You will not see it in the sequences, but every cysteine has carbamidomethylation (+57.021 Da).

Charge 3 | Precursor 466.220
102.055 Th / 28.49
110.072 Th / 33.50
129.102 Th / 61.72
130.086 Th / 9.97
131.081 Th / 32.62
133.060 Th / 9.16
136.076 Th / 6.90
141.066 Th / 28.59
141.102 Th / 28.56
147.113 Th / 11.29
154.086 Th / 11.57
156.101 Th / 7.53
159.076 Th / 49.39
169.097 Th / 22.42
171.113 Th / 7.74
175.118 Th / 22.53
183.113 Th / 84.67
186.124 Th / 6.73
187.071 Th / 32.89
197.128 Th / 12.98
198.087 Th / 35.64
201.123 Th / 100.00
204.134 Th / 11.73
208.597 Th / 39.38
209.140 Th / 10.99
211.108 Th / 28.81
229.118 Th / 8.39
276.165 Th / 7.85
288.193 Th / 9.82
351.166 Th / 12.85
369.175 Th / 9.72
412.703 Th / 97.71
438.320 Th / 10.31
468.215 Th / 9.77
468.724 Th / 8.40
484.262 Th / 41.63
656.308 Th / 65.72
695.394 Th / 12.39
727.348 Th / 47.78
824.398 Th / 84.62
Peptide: EVGTGEPAGDAHTR (confidence 0.99)
Modifications: none; Elemental formula: C56H89N19O23; Intensity explained: 67%; Cleavages seen: 7 of 13; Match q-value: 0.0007; Source protein: Multidrug ABC transporter ATPase (RAM_30410, A0A9R0P1R0); Position in protein: 255-268; Protein's organism: Amycolatopsis mediterranei; Precursor neutral mass: 1395.638 Da; Order not shown by the fragments: E1-V2, G3-E6, G9-D10, A11-H12
Peaks accounted for: 175.118 -> y1, 276.165 -> y2, 484.262 -> y4, 656.308 -> y6, 727.348 -> y7, 824.398 -> y8, 412.703 -> y8++, 229.118 -> b2, 468.215 -> y9-H2O++, 211.108 -> b2-H2O, 369.175 -> b4-H2O, 102.055 -> a1, 201.123 -> a2, 131.081 -> internal GT-CO, 141.066 -> internal GT-H2O, 141.102 -> internal PA-CO, 159.076 -> internal GT, 169.097 -> internal PA, 187.071 -> internal GE, 110.072 -> H immonium

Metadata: The sample comes from Amycolatopsis mediterranei S699. The sample: material: cells. The peptides result from digestion with trypsin. Instrument for these spectra: Q Exactive.